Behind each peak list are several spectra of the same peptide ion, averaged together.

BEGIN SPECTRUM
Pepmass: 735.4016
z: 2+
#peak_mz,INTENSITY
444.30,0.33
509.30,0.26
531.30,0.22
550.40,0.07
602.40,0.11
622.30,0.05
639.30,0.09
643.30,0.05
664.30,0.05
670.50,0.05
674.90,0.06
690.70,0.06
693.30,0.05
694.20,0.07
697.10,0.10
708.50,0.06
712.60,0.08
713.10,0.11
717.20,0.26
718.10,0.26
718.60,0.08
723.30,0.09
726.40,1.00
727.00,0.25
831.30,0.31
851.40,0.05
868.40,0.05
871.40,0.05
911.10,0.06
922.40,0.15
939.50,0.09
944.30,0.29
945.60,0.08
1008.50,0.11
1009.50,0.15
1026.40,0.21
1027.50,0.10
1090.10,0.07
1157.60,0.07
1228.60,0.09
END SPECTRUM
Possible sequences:
1) QLANVLTQASPEAK, confident
PTMs: none
Monoisotopic mass: 1468.7886 Da
Protein match: Helicase sen1 (sen1, Q92355)
Residues whose order the peaks leave open: Q1-L2, N4-V5, T7-Q8, P11-K14
Interpreted peaks:
p-H2O++: 726.40
y4: 444.30
y8: 831.30
y9: 944.30
b5-NH3: 509.30
y5: 531.30
b10 or y10-NH3: 1026.40
b10-NH3: 1009.50
b9-NH3: 922.40
b10-H2O: 1008.50
y6: 602.40
b6: 639.30
b7-NH3: 723.30
b9: 939.50
y12: 1228.60
y11: 1157.60
b8-NH3: 851.40
b6-NH3: 622.30
b8: 868.40

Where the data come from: The sample originates from Schizosaccharomyces pombe. Fragmentation was done with CID. Fragment tolerance: 0.5 m/z.